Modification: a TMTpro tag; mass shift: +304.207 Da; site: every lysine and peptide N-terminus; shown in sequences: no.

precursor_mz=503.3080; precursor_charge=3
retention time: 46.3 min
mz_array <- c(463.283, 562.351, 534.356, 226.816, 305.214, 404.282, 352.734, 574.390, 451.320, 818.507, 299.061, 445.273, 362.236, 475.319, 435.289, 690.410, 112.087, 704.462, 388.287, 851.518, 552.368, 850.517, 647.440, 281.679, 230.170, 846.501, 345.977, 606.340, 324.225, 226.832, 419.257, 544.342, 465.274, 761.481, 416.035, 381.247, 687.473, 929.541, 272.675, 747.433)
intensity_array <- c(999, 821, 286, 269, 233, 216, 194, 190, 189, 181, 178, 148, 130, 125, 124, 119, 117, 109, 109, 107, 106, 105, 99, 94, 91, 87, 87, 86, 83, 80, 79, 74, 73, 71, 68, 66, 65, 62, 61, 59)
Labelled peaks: 451.320 -> y1 | 534.356 -> y2 | 647.440 -> y3 | 324.225 -> y3++ | 704.462 -> y4 | 352.734 -> y4++ | 761.481 -> y5 | 381.247 -> y5++ | 818.507 -> y6 | 362.236 -> b1 | 463.283 -> b2 | 562.351 -> b3 | 690.410 -> b4 | 747.433 -> b5 | 929.541 -> y7-NH3 | 465.274 -> y7-NH3++ | 445.273 -> b2-H2O | 544.342 -> b3-H2O | 435.289 -> a2 | 305.214 -> tag ion
Best hit: GTVQGGGLT[-18.0106]K
Conf.: good
Could also be: -
Chemical formula: C54[13C]14H116N14[15N]4O19; Intensity explained: 64%; Cleavages seen: 9 of 9; Observed mass: 1506.902 Da; Stretches of unproven order: none

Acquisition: The peptides result from digestion with trypsin. MS/MS acquired on Orbitrap Fusion Lumos.